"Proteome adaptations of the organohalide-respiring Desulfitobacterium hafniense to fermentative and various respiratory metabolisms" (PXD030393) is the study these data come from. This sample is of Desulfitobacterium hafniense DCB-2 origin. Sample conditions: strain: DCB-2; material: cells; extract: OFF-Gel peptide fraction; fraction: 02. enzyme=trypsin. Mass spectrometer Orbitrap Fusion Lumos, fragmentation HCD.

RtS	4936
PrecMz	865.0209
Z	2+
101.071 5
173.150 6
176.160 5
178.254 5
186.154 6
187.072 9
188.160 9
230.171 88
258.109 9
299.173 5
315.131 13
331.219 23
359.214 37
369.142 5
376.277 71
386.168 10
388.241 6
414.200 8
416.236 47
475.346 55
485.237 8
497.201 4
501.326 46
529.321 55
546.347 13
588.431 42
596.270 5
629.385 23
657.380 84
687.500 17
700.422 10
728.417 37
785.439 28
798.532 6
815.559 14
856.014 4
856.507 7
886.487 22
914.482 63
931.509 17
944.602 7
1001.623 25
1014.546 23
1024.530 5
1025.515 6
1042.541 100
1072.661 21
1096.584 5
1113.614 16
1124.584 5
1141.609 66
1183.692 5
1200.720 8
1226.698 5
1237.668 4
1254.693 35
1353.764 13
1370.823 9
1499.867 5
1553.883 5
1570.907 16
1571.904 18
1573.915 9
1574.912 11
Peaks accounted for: {"y1 +K[TMT6plex]": 376.28, "y2 +V": 475.35, "y3 +I": 588.43, "y4 +V": 687.50, "y5 +Q": 815.56, "y6 +E": 944.60, "y7 +G": 1001.62, "y8 +A": 1072.66, "y9 +Q": 1200.72, "y11 +GL": 1370.82, "b1 +[TMT6plex]-E": 359.21, "b2 +G": 416.24, "b3 +L": 529.32, "b4 +Q": 657.38, "b5 +A": 728.42, "b6 +G": 785.44, "b7 +E": 914.48, "b8 +Q": 1042.54, "b9 +V": 1141.61, "b10 +I": 1254.69, "b11 +V": 1353.76, "y5-NH3": 798.53, "y9-NH3": 1183.69, "b8-H2O": 1024.53, "b8-NH3": 1025.52, "b9-NH3": 1124.58, "b10-NH3": 1237.67, "a1": 331.22, "a2": 388.24, "a3": 501.33, "a4": 629.39, "a5": 700.42, "a7": 886.49, "a8": 1014.55, "a9": 1113.61, "a10": 1226.70, "prec-H2O++": 856.01, "prec-NH3++": 856.51, "int GE": 187.07, "int EQ": 258.11, "int GLQ": 299.17, "int GEQ": 315.13, "int QAGE": 386.17, "int GEQV": 414.20, "imm. Q": 101.07, "cleaved tag": 230.17}
Putative peptide: [TMT6plex]-EGLQAGEQVIVK[TMT6plex], firm, 99%
Formula: C71[13C]8H135N17[15N]2O23
Calculated monoisotopic mass: 1728.0187 Da
Bonds covered: 11 of 11
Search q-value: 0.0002
Source protein: Efflux transporter, RND family, MFP subunit (Dhaf_4521, B8FWM4)
Residues: 349-360
Organism: Desulfitobacterium hafniense
Observed mass: 1728.027 Da
Residues the ladder does not order: none